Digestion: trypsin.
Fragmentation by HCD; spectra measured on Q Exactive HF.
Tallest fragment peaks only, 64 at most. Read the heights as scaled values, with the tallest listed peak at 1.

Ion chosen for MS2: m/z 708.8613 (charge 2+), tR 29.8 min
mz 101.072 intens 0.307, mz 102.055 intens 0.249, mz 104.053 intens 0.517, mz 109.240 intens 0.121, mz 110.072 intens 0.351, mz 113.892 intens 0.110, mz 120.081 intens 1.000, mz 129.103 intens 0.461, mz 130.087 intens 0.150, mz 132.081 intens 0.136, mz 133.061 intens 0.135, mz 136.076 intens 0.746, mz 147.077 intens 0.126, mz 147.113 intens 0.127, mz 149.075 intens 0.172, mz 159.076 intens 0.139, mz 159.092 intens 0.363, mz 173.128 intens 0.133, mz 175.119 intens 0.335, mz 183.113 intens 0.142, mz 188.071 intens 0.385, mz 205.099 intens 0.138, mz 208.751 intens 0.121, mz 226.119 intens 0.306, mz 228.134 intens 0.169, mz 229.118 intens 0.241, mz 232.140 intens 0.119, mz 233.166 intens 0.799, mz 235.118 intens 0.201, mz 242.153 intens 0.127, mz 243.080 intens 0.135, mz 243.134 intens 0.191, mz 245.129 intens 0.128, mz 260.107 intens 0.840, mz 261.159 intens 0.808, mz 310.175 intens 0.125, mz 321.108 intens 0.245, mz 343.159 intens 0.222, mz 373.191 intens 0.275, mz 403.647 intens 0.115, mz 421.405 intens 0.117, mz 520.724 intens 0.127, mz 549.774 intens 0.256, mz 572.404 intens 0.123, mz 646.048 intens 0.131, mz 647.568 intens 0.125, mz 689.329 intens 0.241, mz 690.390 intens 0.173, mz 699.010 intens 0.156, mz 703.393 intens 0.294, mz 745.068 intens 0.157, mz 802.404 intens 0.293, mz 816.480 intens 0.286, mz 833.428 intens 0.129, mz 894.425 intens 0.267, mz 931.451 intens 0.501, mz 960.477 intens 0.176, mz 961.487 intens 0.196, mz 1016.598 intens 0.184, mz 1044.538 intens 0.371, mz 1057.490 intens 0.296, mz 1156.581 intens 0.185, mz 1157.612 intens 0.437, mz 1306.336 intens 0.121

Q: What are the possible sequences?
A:
  MQLLELEEQQR	very high

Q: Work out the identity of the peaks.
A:
| m/z | ion |
|---|---|
| 101.07 | immonium Q |
| 102.06 | immonium E |
| 104.05 | immonium M |
| 175.12 | y1 |
| 243.08 | b2-NH3 |
| 260.11 | b2 |
| 373.19 | b3 |
| 689.33 | y5 |
| 802.40 | y6 |
| 931.45 | y7 |
| 1044.54 | y8 |
| 1157.61 | y9 |

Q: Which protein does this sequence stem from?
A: Alveolin domain containing intermediate filament IMC14 (BN1205_073840, V4YVB5), residues 511 to 521.

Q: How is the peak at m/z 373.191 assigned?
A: Peak m/z 373.191 -> b3: the first 3 residues (MQL), charge 1+.

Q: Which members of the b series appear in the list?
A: b2 and b3.

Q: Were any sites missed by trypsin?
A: Missed sites: 0.